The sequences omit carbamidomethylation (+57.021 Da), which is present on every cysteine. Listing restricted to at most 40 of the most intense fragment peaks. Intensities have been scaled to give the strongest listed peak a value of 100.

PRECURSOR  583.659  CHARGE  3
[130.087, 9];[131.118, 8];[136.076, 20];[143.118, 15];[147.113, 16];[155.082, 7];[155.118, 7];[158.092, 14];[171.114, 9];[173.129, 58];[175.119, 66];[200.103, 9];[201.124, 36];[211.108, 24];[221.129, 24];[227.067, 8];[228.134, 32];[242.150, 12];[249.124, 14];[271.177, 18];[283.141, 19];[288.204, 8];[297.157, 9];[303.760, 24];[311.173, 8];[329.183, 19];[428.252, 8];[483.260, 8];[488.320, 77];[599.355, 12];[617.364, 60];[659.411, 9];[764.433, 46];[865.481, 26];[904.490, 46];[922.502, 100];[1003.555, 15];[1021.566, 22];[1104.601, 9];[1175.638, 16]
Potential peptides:
- VQSLQATVGTFESILR [0.99]
Mods: none
Molecular formula: C77H129N21O25
Theoretical neutral mass: 1747.9468 Da
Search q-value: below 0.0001
Source protein: Cytoskeleton associated protein 4 (CKAP4, F6VUR4)
Position in protein: 145-160
Neutral mass: 1747.955 Da
Identified fragments:
ion	m/z
y_8	922.502
y_4	488.320
y_1	175.119
y_5	617.364
SL-CO internal	173.129
y_8-H2O	904.490
y_6	764.433
SL internal	201.124
b_2	228.134
y_7	865.481
TF-CO internal	221.129
b_2-NH3	211.108
y_9	1021.566
QSL internal	329.183
y_2-NH3	271.177
y_11-H2O	1175.638
y_9-H2O	1003.555
TF internal	249.124
y_1-NH3	158.092
LQ internal	242.150
y_5-H2O	599.355
y_10-H2O	1104.601
QA internal	200.103
b_3-H2O	297.157
QSL-H2O internal	311.173
y_2	288.204
b_4	428.252

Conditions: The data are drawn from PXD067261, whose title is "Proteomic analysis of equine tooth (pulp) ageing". Sample species: Equus caballus. Label-free proteomics of horse cheek tooth dental pulp to characterise protein changes with ageing and dental disease. Teeth came from mature adult, old healthy and diseased (apical infection) horses, with old healthy teeth as age-matched controls for disease. The sample: material: dental pulp of cheek tooth; extract: guanidine hydrochloride extract. The protease used was trypsin. Measured on Q Exactive HF.